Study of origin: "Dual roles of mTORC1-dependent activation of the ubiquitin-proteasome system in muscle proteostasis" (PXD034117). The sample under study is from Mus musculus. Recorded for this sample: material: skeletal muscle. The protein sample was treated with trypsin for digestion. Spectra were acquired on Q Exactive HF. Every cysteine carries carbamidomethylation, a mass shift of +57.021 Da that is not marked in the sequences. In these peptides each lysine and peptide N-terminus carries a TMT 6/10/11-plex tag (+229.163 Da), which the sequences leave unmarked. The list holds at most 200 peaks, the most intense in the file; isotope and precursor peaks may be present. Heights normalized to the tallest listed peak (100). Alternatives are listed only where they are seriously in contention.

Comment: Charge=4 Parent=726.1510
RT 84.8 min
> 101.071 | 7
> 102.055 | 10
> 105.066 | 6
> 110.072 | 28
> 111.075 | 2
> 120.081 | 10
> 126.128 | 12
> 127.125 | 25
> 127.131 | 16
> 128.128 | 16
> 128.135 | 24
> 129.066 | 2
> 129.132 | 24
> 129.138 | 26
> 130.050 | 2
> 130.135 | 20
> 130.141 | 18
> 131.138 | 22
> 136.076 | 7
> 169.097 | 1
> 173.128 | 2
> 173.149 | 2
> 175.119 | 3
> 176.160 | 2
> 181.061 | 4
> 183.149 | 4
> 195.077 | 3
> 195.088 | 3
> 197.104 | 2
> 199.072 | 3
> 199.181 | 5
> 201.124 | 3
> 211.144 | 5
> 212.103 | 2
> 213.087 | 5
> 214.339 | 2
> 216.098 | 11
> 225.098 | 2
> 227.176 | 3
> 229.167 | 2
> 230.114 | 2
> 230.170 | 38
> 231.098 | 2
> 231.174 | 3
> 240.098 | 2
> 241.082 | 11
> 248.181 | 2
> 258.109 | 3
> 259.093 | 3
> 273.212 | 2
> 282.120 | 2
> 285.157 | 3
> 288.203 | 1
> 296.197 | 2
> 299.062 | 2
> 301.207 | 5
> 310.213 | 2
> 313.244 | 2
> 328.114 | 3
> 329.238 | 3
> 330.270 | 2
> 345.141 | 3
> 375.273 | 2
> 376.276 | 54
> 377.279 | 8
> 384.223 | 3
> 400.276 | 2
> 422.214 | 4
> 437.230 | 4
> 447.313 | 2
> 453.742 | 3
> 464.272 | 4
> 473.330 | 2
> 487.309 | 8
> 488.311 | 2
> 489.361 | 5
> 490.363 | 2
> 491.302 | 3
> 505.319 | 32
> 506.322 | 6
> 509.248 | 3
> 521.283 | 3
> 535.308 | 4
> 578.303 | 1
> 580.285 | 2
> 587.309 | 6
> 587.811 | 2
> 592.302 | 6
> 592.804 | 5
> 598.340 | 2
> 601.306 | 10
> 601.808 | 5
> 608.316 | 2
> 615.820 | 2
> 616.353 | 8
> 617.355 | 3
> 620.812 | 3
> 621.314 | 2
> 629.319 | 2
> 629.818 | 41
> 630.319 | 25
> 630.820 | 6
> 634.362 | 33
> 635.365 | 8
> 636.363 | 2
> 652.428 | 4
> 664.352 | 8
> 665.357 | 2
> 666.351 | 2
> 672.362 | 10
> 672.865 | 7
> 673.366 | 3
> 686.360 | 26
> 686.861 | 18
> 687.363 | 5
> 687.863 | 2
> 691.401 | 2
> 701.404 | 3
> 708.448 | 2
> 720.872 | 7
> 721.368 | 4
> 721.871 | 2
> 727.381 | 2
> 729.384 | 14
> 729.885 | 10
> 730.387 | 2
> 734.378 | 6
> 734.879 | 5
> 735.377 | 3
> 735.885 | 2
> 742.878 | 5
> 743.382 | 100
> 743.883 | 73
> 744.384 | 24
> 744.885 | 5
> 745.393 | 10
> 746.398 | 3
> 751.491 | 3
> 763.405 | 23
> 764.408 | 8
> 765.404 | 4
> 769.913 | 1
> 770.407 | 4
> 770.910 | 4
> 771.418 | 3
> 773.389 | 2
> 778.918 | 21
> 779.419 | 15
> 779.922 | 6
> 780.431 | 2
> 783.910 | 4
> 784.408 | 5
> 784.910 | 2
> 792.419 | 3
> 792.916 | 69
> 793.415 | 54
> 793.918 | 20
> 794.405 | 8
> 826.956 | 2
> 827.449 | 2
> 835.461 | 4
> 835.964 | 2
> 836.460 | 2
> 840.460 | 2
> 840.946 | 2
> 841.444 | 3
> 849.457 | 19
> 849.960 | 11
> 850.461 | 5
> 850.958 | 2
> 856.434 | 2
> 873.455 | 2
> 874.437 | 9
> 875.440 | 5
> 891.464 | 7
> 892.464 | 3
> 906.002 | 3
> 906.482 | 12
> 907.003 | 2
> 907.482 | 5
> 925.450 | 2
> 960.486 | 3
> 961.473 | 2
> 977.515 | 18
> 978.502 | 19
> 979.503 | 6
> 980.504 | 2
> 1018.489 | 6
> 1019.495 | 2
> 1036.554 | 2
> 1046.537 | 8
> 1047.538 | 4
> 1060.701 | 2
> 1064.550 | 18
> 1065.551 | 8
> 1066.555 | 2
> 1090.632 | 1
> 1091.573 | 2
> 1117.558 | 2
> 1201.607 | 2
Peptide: AYAEELASHGLNVILISQEEEK (confidence 99%)
Formula: C123[13C]8H211N29[15N]2O42
Share of listed intensity explained: 81%
Bond coverage: 20 of 21
Protein match: Inactive hydroxysteroid dehydrogenase-like protein 1 (Hsdl1, Q8BTX9)
Species: Mus musculus
Residues whose order the peaks leave open: E5-L6
Peak annotations:
* 101.071 = imm(Q)
* 102.055 = imm(E)
* 110.072 = imm(H)
* 111.075 = imm(H) M+1
* 126.128 = reporter ion
* 127.125 = reporter ion
* 127.131 = reporter ion
* 128.128 = reporter ion
* 128.135 = reporter ion
* 129.132 = reporter ion
* 129.138 = reporter ion
* 130.135 = reporter ion
* 130.141 = reporter ion
* 131.138 = reporter ion
* 136.076 = imm(Y)
* 173.128 = int IS-CO
* 195.088 = int HG
* 197.104 = int SH-CO
* 199.181 = int IL-CO
* 201.124 = int IS
* 216.098 = int SQ
* 225.098 = int SH
* 227.176 = int IL
* 230.114 = int QE-CO
* 230.170 = intact tag
* 231.098 = int EE-CO
* 231.174 = intact tag M+1
* 240.098 = int QE-H2O
* 241.082 = int EE-H2O
* 258.109 = int QE
* 259.093 = int EE
* 273.212 = a1
* 282.120 = int SHG
* 285.157 = int GLN
* 301.207 = b1
* 345.141 = int SQE
* 376.276 = y1
* 377.279 = y1 M+1
* 384.223 = int GLNV
* 422.214 = int HGLN
* 437.230 = y5-H2O²⁺
* 464.272 = b2
* 487.309 = y2-H2O
* 488.311 = y2-H2O M+1
* 505.319 = y2
* 506.322 = y2 M+1
* 535.308 = b3
* 592.302 = b9-H2O²⁺
* 592.804 = b9-H2O²⁺ M+1
* 601.306 = b9²⁺
* 601.808 = b9²⁺ M+1
* 616.353 = y3-H2O
* 617.355 = y3-H2O M+1
* 620.812 = b10-H2O²⁺
* 621.314 = b10-H2O²⁺ M+1
* 629.818 = b10²⁺
* 630.319 = b10²⁺ M+1
* 630.820 = b10²⁺ M+2
* 634.362 = y3
* 635.365 = y3 M+1
* 636.363 = y3 M+2
* 664.352 = b4
* 665.357 = b4 M+1
* 686.360 = b11²⁺
* 686.861 = b11²⁺ M+1
* 687.363 = b11²⁺ M+2
* 687.863 = b11²⁺ M+3
* 734.378 = b12-H2O²⁺
* 734.879 = b12-H2O²⁺ M+1
* 735.377 = b12-H2O²⁺ M+2
* 735.885 = b12-H2O²⁺ M+3
* 743.382 = b12²⁺
* 743.883 = b12²⁺ M+1
* 744.384 = b12²⁺ M+2
* 744.885 = b12²⁺ M+3
* 745.393 = y4-H2O
* 746.398 = y4-H2O M+1
* 763.405 = y4
* 764.408 = y4 M+1
* 765.404 = y4 M+2
* 783.910 = b13-H2O²⁺
* 784.408 = b13-NH3²⁺
* 784.910 = b13-NH3²⁺ M+1
* 792.916 = b13²⁺
* 793.415 = b13²⁺ M+1
* 793.918 = b13²⁺ M+2
* 840.460 = b14-H2O²⁺
* 840.946 = b14-NH3²⁺
* 841.444 = b14-NH3²⁺ M+1
* 849.457 = b14²⁺
* 849.960 = b14²⁺ M+1
* 850.461 = b14²⁺ M+2
* 850.958 = b14²⁺ M+3
* 873.455 = y5-H2O
* 874.437 = y5-NH3
* 875.440 = y5-NH3 M+1
* 891.464 = y5
* 892.464 = y5 M+1
* 906.002 = b15²⁺
* 906.482 = b6
* 907.482 = b6 M+1
* 960.486 = y6-H2O
* 961.473 = y6-NH3
* 977.515 = b7
* 978.502 = y6
* 979.503 = y6 M+1
* 980.504 = y6 M+2
* 1036.554 = a8
* 1046.537 = b8-H2O
* 1047.538 = b8-H2O M+1
* 1064.550 = b8
* 1065.551 = b8 M+1
* 1066.555 = b8 M+2
* 1091.573 = y7
* 1201.607 = b9